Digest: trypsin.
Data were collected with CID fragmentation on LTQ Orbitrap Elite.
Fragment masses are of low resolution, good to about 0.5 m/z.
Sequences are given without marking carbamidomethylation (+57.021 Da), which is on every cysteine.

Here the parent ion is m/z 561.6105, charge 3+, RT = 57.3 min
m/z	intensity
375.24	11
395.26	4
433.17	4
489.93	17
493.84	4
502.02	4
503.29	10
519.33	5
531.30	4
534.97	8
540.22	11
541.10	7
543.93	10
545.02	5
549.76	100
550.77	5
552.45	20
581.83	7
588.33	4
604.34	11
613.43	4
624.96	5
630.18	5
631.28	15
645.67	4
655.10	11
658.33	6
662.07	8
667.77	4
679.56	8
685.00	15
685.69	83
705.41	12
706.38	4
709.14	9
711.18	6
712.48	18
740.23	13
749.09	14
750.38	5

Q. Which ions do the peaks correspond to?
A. {"375.24": "y3 +AER", "503.29": "y4 +Q", "604.34": "y5 +T", "705.41": "y6 +T", "749.09": "y12 2+", "489.93": "b8 2+", "655.10": "b11 2+ +TTQ", "588.33": "b5-NH3", "540.22": "b9 2+ or y9 2+", "706.38": "y6 isotope"}

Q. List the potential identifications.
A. ADYVREMLTTQAER, probability 99%

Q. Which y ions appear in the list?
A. y3, y4, y5, y6 and y12.